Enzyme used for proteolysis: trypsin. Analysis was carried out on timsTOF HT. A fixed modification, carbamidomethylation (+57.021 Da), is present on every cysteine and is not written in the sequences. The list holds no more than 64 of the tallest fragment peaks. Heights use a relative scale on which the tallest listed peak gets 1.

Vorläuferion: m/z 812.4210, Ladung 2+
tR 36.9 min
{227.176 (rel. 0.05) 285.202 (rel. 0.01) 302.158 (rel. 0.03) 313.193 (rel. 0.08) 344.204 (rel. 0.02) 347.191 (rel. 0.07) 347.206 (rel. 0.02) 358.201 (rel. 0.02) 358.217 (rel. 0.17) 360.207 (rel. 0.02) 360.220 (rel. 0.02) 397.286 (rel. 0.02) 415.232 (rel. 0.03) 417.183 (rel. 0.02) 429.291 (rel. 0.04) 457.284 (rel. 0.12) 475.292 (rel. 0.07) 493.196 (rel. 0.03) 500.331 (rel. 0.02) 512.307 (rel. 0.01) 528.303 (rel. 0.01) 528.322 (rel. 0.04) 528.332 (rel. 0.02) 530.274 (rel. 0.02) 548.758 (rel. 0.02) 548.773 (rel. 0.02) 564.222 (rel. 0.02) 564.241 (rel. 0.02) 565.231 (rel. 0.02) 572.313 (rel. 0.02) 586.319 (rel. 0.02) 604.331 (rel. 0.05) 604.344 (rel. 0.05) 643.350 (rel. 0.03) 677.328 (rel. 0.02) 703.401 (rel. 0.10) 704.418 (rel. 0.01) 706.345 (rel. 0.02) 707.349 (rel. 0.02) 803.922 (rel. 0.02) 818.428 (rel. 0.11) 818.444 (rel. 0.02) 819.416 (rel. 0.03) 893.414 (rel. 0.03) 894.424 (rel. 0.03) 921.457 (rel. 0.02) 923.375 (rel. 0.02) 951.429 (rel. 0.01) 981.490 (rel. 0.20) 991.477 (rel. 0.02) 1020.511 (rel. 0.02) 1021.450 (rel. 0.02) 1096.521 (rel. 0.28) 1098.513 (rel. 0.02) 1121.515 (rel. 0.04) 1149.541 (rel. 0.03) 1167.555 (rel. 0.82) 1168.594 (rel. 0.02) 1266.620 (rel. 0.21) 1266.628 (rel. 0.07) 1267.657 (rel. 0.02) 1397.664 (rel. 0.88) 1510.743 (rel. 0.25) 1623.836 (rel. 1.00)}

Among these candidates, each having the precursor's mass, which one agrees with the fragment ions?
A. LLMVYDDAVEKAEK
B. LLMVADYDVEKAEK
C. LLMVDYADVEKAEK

Choice B, LLMVADYDVEKAEK.

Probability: 99%
Peaks accounted for:
227.176  b2
344.204  LMV internal
347.191  y3
358.217  b3
417.183  MVAD internal
429.291  a4
457.284  b4
475.292  y4
493.196  DYDV internal
500.331  a5
528.322  b5
548.758  y9++
586.319  y5-H2O
604.331  y5
643.350  b6
703.401  y6
818.428  y7
981.490  y8
1020.511  b9
1096.521  y9
1149.541  b10
1167.555  y10
1266.620  y11
1397.664  y12
1510.743  y13
1623.836  prec